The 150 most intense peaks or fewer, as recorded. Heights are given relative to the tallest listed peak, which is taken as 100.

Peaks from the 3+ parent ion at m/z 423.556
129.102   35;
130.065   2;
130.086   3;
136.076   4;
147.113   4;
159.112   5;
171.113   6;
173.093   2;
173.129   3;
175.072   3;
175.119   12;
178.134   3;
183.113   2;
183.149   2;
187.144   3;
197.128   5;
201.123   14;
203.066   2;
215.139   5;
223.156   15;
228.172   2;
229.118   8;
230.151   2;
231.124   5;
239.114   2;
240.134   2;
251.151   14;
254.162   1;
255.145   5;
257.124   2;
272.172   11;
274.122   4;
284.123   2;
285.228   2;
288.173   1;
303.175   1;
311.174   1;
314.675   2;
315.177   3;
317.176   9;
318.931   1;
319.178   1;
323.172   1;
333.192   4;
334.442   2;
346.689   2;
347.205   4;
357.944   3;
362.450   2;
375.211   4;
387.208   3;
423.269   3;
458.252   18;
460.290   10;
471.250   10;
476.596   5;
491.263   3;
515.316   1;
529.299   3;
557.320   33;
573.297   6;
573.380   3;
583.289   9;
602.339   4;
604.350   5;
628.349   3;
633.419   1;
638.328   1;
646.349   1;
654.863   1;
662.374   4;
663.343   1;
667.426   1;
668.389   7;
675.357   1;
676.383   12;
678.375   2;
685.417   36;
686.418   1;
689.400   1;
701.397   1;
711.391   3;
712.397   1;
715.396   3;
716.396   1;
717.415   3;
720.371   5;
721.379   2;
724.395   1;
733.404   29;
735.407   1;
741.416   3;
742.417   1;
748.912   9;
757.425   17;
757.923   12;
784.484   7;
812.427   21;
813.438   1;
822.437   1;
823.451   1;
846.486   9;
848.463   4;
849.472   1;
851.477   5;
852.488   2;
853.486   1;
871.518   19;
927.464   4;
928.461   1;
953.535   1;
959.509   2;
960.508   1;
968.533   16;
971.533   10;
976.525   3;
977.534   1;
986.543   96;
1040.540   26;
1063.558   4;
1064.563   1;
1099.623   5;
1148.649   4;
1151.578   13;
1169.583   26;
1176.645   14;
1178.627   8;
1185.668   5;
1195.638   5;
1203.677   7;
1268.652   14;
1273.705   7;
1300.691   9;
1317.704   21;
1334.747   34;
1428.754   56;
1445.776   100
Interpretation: VELDTKSYWK (leaning, 80%); or VEIDTKSYWK (doubtful, 10%)
These differ only by I and L, which have the same mass.
Neutral mass: 1267.646 Da
Peak identities under the best match:
129.10 → y1-H2O
1040.54 → y8
1169.58 → y9
812.43 → y6
1268.65 → prec
201.12 → a2
1151.58 → y9-H2O
583.29 → y4
229.12 → b2
333.19 → y2
147.11 → y1
136.08 → Imm-Y
927.46 → y7
711.39 → y5
387.21 → b7++
130.09 → y1-NH3
712.40 → y5 isotope
928.46 → y7 isotope
Apparently also in the isolation window: HTLNQIDSVKVWPR/4 at m/z 423.99, with y1 175.12, b2 239.11, y2 272.17, y3 458.25, y4 557.32, y5 685.42, y6 784.48, y7 871.52, y8 986.54, y9 1099.62

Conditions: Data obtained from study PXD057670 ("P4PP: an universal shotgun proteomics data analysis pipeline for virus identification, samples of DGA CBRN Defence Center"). Recorded for this sample: strain: Vero; material: cell culture supernatant; extract: SP3 bead-based trypsin digest. The sample was digested using trypsin. Instrument: Q Exactive.